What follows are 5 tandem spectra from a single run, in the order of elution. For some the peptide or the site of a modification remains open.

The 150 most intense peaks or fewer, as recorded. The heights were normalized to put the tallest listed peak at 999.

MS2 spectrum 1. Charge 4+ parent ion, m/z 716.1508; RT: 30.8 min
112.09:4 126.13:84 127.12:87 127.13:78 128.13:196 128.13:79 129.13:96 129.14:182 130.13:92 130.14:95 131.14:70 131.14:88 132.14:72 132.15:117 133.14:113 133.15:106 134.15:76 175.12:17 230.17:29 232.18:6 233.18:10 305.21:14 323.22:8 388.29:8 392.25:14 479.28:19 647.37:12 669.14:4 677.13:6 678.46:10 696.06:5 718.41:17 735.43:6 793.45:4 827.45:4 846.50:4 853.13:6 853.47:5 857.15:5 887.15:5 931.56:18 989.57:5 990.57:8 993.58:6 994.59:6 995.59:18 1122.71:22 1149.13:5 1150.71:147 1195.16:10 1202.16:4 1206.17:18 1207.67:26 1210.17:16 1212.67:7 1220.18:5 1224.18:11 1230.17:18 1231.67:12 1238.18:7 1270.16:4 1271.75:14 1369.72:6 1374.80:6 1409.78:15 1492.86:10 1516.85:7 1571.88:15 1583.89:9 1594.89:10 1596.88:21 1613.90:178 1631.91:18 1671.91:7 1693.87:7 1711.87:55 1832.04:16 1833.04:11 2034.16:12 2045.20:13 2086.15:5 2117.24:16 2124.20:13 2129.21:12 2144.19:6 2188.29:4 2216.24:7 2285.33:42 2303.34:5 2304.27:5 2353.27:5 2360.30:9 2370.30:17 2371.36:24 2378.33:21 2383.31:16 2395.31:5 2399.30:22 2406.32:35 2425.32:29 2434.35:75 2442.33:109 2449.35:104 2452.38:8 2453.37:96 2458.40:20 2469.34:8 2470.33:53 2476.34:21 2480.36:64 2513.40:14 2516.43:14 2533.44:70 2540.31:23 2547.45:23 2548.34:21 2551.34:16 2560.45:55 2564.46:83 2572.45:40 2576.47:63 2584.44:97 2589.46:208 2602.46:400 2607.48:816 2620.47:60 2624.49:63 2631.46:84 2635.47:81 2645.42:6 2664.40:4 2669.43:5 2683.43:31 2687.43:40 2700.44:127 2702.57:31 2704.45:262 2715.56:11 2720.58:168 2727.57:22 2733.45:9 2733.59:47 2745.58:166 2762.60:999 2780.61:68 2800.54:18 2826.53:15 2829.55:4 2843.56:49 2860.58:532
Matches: {"[+304.2071]-SSPAAK[+304.2071]PGSTPSRPSS[+79.9663]AK[+304.2071]R": "tentative, 40%", "[+304.2071]-SSPAAK[+304.2071]PGSTPSRPS[+79.9663]SAK[+304.2071]R": "doubtful, 25%", "[+304.2071]-SSPAAK[+304.2071]PGSTPS[+79.9663]RPSSAK[+304.2071]R": "doubtful, 10%", "[+304.2071]-SSPAAK[+304.2071]PGST[+79.9663]PSRPSSAK[+304.2071]R": "doubtful, 5%"}
The site of the modification is ambiguous.
Explained peaks (best match): imm. R-NH3 at 112.09, tag reporter at 126.13, tag reporter at 127.12, tag reporter at 127.13, tag reporter at 128.13, tag reporter at 128.13, tag reporter at 129.13, tag reporter at 129.14, tag reporter at 130.13, tag reporter at 130.14, tag reporter at 131.14, tag reporter at 131.14, tag reporter at 132.14, tag reporter at 132.15, tag reporter at 133.14, tag reporter at 133.15, tag reporter at 134.15, y1 at 175.12, tag ion at 305.21, b1 at 392.25, b2 at 479.28, b4 at 647.37, y3 at 678.46, b5 at 718.41, y4-H2O at 827.45, y6-H3PO4 at 931.56, a6 at 1122.71, b6 at 1150.71, y9-H3PO4 at 1271.75, y9 at 1369.72, b9-NH3 at 1374.80, b10 at 1492.86, y12-H3PO4 at 1516.85, y13-H3PO4 at 1613.90, y13-H2O at 1693.87, y13 at 1711.87, b16-H3PO4 at 2086.15, y15-H3PO4 at 2117.24, y14 at 2144.19, y16-H3PO4 at 2188.29, y17-H3PO4 at 2285.33, y17 at 2383.31, y18 at 2470.33

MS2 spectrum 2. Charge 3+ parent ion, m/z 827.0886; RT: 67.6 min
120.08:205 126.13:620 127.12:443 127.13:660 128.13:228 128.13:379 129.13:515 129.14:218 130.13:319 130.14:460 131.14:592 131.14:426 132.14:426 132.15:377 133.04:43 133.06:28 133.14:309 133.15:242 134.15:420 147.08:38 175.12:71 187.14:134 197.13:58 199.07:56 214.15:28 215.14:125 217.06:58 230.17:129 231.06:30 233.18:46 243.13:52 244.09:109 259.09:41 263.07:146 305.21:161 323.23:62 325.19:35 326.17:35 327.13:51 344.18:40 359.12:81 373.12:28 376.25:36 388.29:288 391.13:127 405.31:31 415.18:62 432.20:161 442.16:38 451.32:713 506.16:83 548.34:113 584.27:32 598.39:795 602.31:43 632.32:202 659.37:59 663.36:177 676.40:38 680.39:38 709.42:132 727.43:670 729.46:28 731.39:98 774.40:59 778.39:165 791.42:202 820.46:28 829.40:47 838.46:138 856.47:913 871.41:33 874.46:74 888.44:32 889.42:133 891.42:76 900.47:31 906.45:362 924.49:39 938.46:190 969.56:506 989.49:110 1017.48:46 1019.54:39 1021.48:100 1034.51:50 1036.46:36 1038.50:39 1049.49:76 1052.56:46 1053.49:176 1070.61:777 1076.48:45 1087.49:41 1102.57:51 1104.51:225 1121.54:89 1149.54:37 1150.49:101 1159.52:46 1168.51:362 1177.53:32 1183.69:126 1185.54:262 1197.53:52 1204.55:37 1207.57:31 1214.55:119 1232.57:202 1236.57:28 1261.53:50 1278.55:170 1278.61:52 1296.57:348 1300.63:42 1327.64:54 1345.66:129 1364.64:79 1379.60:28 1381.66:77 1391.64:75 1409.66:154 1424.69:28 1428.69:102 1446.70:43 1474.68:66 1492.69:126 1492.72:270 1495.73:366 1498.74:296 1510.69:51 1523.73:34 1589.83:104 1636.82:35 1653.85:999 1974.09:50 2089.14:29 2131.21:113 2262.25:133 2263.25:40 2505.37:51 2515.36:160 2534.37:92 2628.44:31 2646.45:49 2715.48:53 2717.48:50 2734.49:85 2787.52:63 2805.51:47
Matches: {"M[+15.9949]DQDK[+304.2071]DDQITLEEFK[+304.2071]": "confident, 99%"}
Share of listed intensity explained: 69%; Protein match: Hippocalcin-like protein 4 (Hpcal4, P35332); Order not fixed by the main ion series: M1-D2
Explained peaks: imm. F at 120.08, tag reporter at 126.13, tag reporter at 127.12, tag reporter at 127.13, tag reporter at 128.13, tag reporter at 128.13, tag reporter at 129.13, tag reporter at 129.14, tag reporter at 130.13, tag reporter at 130.14, tag reporter at 131.14, tag reporter at 131.14, tag reporter at 132.14, tag reporter at 132.15, tag reporter at 133.14, tag reporter at 133.15, tag reporter at 134.15, IT-CO internal at 187.14, IT-H2O internal at 197.13, b2-CH4SO at 199.07, IT internal at 215.14, DD internal at 231.06, LE internal at 243.13, DQ internal at 244.09, EE internal at 259.09, b2 at 263.07, tag ion at 305.21, TLE-H2O internal at 326.17, b3-CH4SO at 327.13, TLE internal at 344.18, DQD internal at 359.12, b3-H2O at 373.12, b3 at 391.13, b4-CH4SO at 442.16, y1 at 451.32, b4 at 506.16, DK[+304.2071] internal at 548.34, y2 at 598.39, DK[+304.2071]D internal at 663.36, QDK[+304.2071] internal at 676.40, y3-H2O at 709.42, y3 at 727.43, DK[+304.2071]DD internal at 778.39, DQDK[+304.2071] internal at 791.42, y4-H2O at 838.46, y4 at 856.47, b5-CH4SO at 874.46, b5 at 938.46, y5 at 969.56, b6-CH4SO at 989.49, b6-NH3 at 1036.46, b6 at 1053.49, y6 at 1070.61, b7-CH4SO at 1104.51, b7-H2O at 1150.49, b7 at 1168.51, y7 at 1183.69, b8-CH4SO at 1232.57, b8-H2O at 1278.55, b8 at 1296.57, b9-CH4SO at 1345.66, a9 at 1381.66, b9-H2O at 1391.64, b9 at 1409.66, b10-CH4SO at 1446.70, b10-H2O at 1492.69, b10 at 1510.69, y12 at 2089.14

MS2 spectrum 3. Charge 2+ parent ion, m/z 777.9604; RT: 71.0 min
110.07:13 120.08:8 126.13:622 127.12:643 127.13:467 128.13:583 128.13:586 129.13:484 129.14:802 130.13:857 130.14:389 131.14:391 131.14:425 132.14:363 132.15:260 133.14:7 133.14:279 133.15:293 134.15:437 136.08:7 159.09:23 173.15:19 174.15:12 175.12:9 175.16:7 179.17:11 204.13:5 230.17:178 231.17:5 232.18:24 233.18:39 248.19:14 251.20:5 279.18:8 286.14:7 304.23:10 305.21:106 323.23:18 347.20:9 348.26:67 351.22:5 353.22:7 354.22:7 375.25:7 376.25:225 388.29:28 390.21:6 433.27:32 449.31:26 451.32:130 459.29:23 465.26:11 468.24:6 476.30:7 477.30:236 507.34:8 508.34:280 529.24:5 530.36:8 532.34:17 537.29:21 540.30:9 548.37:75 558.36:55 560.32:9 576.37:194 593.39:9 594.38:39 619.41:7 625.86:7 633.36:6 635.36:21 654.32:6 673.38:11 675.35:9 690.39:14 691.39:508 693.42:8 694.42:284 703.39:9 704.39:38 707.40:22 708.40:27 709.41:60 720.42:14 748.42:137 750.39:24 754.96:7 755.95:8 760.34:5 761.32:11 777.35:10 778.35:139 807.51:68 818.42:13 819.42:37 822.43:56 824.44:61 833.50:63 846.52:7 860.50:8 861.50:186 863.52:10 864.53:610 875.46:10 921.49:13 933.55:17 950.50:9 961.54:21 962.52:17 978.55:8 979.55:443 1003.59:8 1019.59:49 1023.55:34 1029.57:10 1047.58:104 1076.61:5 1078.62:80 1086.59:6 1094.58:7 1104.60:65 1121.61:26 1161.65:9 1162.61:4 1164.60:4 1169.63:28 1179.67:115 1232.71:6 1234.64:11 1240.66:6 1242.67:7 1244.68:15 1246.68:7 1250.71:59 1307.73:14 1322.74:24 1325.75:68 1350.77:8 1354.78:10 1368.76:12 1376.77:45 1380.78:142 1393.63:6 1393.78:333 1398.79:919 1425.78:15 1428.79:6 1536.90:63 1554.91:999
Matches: {"[+304.2071]-ATVN[+0.9840]GLWGK[+304.2071]": "confident, 99%"}
Share of listed intensity explained: 80%; Order not fixed by the main ion series: none
Explained peaks: tag reporter at 126.13, tag reporter at 127.12, tag reporter at 127.13, tag reporter at 128.13, tag reporter at 128.13, tag reporter at 129.13, tag reporter at 129.14, tag reporter at 130.13, tag reporter at 130.14, tag reporter at 131.14, tag reporter at 131.14, tag reporter at 132.14, tag reporter at 132.15, tag reporter at 133.14, tag reporter at 133.14, tag reporter at 133.15, tag reporter at 134.15, imm. W at 159.09, N[+0.9840]GL internal at 286.14, tag ion at 305.21, a1 at 348.26, b1 at 376.25, a2 at 449.31, y1 at 451.32, b2-H2O at 459.29, b2 at 477.30, y2 at 508.34, a3 at 548.37, b3-H2O at 558.36, b3 at 576.37, b4-H2O at 673.38, b4 at 691.39, y3 at 694.42, a5 at 720.42, b5 at 748.42, y4 at 807.51, a6 at 833.50, b6 at 861.50, y5 at 864.53, y6-NH3 at 962.52, y6 at 979.55, a7 at 1019.59, b7-H2O at 1029.57, b7 at 1047.58, a8 at 1076.61, y7 at 1078.62, b8-H2O at 1086.59, b8 at 1104.60, y8-H2O at 1161.65, y8 at 1179.67, parent at 1554.91

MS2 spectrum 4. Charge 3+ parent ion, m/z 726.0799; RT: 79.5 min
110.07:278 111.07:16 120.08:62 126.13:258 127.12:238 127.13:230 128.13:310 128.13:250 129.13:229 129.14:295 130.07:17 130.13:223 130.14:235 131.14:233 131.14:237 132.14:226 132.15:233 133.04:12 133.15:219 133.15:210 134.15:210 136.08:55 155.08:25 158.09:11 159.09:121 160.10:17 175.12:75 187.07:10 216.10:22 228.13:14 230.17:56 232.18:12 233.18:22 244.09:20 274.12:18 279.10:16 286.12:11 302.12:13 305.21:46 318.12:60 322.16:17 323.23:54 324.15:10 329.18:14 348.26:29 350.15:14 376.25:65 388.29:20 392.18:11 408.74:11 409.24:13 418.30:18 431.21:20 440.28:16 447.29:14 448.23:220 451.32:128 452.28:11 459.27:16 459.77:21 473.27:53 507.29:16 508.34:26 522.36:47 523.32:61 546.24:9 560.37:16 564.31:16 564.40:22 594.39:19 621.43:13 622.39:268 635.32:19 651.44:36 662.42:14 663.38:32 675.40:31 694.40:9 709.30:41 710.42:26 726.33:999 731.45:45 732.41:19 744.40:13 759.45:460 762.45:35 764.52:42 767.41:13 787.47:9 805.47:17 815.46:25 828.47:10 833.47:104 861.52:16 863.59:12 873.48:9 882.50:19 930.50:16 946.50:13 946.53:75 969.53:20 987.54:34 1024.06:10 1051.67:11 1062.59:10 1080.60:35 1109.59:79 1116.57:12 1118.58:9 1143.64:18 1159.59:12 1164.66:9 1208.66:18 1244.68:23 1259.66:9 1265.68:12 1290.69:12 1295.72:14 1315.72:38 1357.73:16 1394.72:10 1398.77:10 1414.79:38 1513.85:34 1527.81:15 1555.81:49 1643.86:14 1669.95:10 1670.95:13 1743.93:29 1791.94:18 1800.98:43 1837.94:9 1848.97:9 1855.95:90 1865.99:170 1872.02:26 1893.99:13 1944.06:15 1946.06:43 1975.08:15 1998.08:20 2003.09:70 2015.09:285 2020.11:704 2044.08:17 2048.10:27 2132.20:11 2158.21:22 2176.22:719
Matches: {"[+304.2071]-AMGVVVATGVNTEIGK[+304.2071], carrying a sodium ion in place of a proton (+21.982 Da) at an undetermined site": "tentative, 40%"}
Explained peaks: tag reporter at 126.13, tag reporter at 127.12, tag reporter at 127.13, tag reporter at 128.13, tag reporter at 128.13, tag reporter at 129.13, tag reporter at 129.14, tag reporter at 130.13, tag reporter at 130.14, tag reporter at 131.14, tag reporter at 131.14, tag reporter at 132.14, tag reporter at 132.15, tag reporter at 133.15, tag reporter at 133.15, tag reporter at 134.15, tag ion at 305.21, a1 at 348.26, b1 at 376.25, y1 at 451.32, b2 at 507.29, y2 at 508.34, b3 at 564.31, y3 at 621.43, b4 at 663.38, b5 at 762.45, b6 at 861.52, y6-H2O at 969.53, y6 at 987.54, y8 at 1143.64, y9 at 1244.68, y10 at 1315.72, y11 at 1414.79, y12 at 1513.85, a13 at 1527.81, b13 at 1555.81, y14 at 1669.95, y14 isotope at 1670.95, y15 at 1800.98, parent at 2176.22

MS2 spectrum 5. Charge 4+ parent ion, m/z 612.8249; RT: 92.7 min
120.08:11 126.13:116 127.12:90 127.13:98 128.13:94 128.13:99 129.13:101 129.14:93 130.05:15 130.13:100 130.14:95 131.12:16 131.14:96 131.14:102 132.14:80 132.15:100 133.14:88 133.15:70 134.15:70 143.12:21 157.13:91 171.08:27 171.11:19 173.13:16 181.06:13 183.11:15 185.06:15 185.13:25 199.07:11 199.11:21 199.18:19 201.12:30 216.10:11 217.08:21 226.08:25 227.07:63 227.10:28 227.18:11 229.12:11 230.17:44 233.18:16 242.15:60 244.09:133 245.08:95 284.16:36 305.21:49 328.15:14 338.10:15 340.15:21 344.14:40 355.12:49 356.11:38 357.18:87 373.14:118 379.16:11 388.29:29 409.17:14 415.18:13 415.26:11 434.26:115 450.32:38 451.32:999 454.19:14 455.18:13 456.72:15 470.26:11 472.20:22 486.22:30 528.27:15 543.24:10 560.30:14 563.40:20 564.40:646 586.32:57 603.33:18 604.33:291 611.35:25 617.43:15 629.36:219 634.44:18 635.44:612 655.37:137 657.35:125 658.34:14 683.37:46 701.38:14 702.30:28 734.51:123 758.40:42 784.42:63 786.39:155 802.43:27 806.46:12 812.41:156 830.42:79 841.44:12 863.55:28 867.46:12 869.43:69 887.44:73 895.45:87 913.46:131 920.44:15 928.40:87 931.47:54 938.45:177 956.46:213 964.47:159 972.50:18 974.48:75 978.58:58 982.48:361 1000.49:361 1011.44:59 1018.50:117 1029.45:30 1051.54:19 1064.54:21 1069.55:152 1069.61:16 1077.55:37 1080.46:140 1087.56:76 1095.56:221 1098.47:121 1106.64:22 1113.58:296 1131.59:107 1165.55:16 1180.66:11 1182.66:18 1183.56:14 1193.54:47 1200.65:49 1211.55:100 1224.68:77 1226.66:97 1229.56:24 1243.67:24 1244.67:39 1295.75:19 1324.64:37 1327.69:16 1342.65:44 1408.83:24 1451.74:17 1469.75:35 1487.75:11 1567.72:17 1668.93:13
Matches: {"[+304.2071]-ETS[+79.9663]PETSLIQDEVALK[+304.2071]": "leaning, 75%", "[+304.2071]-ET[+79.9663]SPETSLIQDEVALK[+304.2071]": "doubtful, 25%"}
The site of the modification is ambiguous.
Protein match: Microtubule-associated protein 2 (Map2, P15146)
Explained peaks (best match): tag reporter at 126.13, tag reporter at 127.12, tag reporter at 127.13, tag reporter at 128.13, tag reporter at 128.13, tag reporter at 129.13, tag reporter at 129.14, tag reporter at 130.13, tag reporter at 130.14, tag reporter at 131.14, tag reporter at 131.14, tag reporter at 132.14, tag reporter at 132.15, tag reporter at 133.14, tag reporter at 133.15, tag reporter at 134.15, VA-CO internal at 143.12, AL-CO internal at 157.13, VA internal at 171.11, SL-CO internal at 173.13, SL-H2O internal at 183.11, AL internal at 185.13, PE-CO internal at 199.11, LI-CO internal at 199.18, SL internal at 201.12, QD-CO internal at 216.10, DE-CO internal at 217.08, DE-H2O internal at 227.07, PE internal at 227.10, LI internal at 227.18, EV internal at 229.12, IQ internal at 242.15, QD internal at 244.09, DE internal at 245.08, tag ion at 305.21, PET internal at 328.15, DEV internal at 344.14, QDE-H2O internal at 355.12, IQD internal at 357.18, QDE internal at 373.14, PETS internal at 415.18, TSLI internal at 415.26, b1 at 434.26, y1 at 451.32, LIQD internal at 470.26, QDEV internal at 472.20, IQDE internal at 486.22, PETSL internal at 528.27, y2 at 564.40, b3-H3PO4 at 604.33, y3-H2O at 617.43, y3 at 635.44, b4-H3PO4 at 701.38, b3 at 702.30, y4 at 734.51, b5-H3PO4 at 830.42, y5 at 863.55, b5 at 928.40, b6-H3PO4 at 931.47, y6 at 978.58, b6-H2O at 1011.44, b7-H3PO4 at 1018.50, b6 at 1029.45, b7-H2O at 1098.47, y7 at 1106.64, b8-H3PO4 at 1131.59, b8-H2O at 1211.55, b8 at 1229.56, b9-H3PO4 at 1244.67, b9-H2O at 1324.64, b9 at 1342.65, b11-H3PO4 at 1487.75, b11-H2O at 1567.72

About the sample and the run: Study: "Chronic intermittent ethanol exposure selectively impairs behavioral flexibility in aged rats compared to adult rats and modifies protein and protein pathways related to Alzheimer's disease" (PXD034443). The sample was taken from Rattus norvegicus. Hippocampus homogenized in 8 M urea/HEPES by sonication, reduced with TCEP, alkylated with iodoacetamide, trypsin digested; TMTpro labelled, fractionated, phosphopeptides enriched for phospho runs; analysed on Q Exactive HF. Recorded for this sample: material: hippocampus; time: young adult (8 weeks old at start); tmt mix: ethanol gavage and water gavage rats; fraction: 10. Enzymatic digestion was performed using trypsin. Run on Q Exactive HF.